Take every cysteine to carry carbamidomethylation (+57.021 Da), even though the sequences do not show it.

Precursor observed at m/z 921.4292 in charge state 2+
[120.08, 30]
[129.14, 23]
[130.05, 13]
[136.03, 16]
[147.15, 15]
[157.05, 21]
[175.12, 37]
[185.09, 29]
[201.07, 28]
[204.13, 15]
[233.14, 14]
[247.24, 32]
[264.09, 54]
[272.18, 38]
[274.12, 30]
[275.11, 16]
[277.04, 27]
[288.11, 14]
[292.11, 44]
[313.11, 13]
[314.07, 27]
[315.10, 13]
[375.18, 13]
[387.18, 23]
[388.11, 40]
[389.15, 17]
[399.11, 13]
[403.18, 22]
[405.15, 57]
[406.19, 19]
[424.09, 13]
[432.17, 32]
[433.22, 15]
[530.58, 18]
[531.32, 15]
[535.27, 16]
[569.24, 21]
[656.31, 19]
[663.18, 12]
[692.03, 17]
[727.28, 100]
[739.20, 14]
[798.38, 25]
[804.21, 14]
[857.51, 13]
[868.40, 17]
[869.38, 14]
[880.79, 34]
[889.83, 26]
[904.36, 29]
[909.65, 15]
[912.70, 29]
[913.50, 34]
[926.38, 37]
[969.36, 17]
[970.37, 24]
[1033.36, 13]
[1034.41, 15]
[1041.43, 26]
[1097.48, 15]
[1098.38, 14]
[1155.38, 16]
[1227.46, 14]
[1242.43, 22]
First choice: QYLFEQTEM[+15.9949]SHGTVR (near certain, 99%)
Chemical formula: C79H120N22O27S | Explained intensity: 34% | Bonds covered: 10 of 14 | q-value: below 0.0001 | Order not fixed by the main ion series: F4-Q6, T7-M9
Fragment ions:
- imm. F, 120.08
- imm. Y, 136.03
- y1-H2O, 157.05
- y1, 175.12
- a2, 264.09
- y2, 274.12
- b2, 292.11
- y3, 375.18
- b3-H2O, 387.18
- b3-NH3, 388.11
- b3, 405.15
- b3 iso1, 406.19
- y4, 432.17
- b4-NH3, 535.27
- y5, 569.24
- y6, 656.31
- b5-H2O, 663.18
- y14^2, 857.51
- y9, 1033.36

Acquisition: Sample from Salmonella phage SPN3US. The sample: material: cells; medium: M9CA medium with glucose. Proteins were proteolysed with trypsin. Recorded on Orbitrap Fusion Lumos. Fragment m/z values are accurate only to about 0.5.